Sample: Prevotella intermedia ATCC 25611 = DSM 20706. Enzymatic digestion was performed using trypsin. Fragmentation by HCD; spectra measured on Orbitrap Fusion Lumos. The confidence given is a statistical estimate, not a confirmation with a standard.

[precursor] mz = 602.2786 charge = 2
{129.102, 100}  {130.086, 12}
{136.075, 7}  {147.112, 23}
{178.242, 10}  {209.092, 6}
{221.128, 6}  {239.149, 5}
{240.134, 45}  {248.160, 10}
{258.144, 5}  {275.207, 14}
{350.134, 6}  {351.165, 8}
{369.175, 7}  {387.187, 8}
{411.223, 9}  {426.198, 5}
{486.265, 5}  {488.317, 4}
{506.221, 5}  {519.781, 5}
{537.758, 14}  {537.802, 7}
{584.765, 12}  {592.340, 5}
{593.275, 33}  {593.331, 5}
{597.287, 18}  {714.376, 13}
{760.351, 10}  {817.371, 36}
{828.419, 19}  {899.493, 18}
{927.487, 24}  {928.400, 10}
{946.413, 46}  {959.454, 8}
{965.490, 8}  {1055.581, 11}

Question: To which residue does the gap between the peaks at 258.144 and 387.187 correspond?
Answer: The gap comes to 129.043. The residue that fits is glutamate (E), residue mass 129.043.

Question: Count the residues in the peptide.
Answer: A total of 10 residues.

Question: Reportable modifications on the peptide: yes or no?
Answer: None to report.

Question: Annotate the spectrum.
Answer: 147.112 is y1 +K | 248.160 is y2 +T | 411.223 is y3 +Y | 597.287 is y5 +GE | 760.351 is y6 +Y | 817.371 is y7 +G | 946.413 is y8 +E | 537.758 is y9^2 +K | 258.144 is b2 +EK | 387.187 is b3 +E | 129.102 is y1-H2O | 130.086 is y1-NH3 | 928.400 is y8-H2O | 240.134 is b2-H2O | 369.175 is b3-H2O | 426.198 is b4-H2O | 593.275 is prec-H2O^2 | 350.134 is int EGY | 136.075 is Imm-Y

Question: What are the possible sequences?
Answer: EKEGYGEYTK (0.99)

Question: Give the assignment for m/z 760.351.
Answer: The annotation at m/z 760.351 is y6, which stands for the last 6 residues (YGEYTK), charge 1+.

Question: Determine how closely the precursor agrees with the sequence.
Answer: That is an error of -2.4 ppm, since the calculated m/z is 602.2800.

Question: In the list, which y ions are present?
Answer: y1, y2, y3, y5, y6, y7, y8 and y9.

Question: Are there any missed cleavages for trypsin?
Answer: Yes, 1; the enzyme did not cut after K2.